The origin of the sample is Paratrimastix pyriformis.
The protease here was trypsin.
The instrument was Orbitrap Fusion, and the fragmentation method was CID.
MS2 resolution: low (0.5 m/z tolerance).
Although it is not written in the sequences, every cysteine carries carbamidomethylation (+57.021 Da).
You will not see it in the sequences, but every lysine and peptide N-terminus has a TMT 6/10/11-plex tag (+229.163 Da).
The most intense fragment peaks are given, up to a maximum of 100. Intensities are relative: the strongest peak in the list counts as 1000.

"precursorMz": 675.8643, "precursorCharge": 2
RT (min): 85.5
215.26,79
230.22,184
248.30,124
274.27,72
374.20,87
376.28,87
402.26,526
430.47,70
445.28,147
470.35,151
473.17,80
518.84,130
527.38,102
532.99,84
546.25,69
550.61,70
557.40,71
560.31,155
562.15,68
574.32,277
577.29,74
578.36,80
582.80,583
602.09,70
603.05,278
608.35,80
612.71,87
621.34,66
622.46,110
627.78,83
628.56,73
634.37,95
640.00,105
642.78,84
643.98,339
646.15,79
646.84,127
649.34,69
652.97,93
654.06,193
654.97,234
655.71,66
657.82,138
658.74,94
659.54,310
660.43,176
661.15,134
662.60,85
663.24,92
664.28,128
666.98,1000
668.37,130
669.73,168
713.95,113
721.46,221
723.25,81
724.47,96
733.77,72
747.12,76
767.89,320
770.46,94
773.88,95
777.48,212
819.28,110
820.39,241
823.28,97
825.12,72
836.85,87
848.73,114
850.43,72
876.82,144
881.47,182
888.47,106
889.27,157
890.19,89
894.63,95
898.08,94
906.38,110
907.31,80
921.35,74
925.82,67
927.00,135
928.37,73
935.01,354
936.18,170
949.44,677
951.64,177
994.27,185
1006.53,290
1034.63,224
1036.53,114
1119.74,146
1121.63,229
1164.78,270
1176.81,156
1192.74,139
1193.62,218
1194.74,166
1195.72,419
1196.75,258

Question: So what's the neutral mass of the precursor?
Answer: 1349.714 Da; that is (m/z − 1.00728) times 2.

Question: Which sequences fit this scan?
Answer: SGAEFVEGIGR
Chance of being right: 0.99

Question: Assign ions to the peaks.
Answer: 215.26 y2-NH3, 374.20 b2, 402.26 y4, 445.28 b3, 546.25 a4, 574.32 b4, 666.98 parent-H2O++, 721.46 b5, 777.48 y7, 820.39 b6, 906.38 y8, 907.31 y8 13C, 949.44 b7, 1006.53 b8, 1034.63 y10, 1119.74 b9, 1176.81 b10